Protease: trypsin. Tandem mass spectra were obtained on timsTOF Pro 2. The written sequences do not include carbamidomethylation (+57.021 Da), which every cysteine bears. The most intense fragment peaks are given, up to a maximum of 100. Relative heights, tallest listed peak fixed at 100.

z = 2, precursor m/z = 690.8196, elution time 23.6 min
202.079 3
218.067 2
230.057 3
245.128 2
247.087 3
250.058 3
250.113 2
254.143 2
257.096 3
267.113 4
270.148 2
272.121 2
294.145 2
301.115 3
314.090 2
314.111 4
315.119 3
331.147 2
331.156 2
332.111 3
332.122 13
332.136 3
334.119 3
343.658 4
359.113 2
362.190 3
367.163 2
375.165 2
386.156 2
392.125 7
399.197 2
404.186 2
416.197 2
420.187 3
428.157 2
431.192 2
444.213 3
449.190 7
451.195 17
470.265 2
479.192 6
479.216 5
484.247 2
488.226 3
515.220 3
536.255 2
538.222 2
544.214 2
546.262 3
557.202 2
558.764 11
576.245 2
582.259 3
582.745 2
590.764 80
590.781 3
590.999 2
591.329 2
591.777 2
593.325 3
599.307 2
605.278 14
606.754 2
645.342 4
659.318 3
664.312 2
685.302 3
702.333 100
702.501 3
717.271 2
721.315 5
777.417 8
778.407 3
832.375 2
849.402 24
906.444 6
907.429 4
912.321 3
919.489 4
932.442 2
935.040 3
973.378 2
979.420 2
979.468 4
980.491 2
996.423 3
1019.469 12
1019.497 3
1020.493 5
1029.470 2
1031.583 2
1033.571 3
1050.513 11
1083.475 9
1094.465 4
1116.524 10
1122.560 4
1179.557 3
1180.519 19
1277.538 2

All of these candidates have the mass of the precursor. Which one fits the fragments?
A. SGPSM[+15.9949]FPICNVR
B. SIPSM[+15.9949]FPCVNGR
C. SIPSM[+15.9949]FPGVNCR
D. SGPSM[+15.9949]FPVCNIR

Select C (SIPSM[+15.9949]FPGVNCR).

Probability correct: 0.99
Explained peaks: 702.333 = y6, 590.764 = y10^2, 849.402 = y7, 1180.519 = y10, 605.278 = y5, 1019.469 = y9-CH4SO, 558.764 = y10-CH4SO^2, 1116.524 = y10-CH4SO, 1083.475 = y9, 449.190 = y3, 479.192 = internal PSM[+15.9949]F, 582.259 = y10-NH3^2, 996.423 = y8, 685.302 = y6-NH3, 1029.470 = b10-NH3, 245.128 = internal FP, 932.442 = b9, 979.420 = y8-NH3, 832.375 = y7-NH3, 576.245 = internal PSM[+15.9949]FP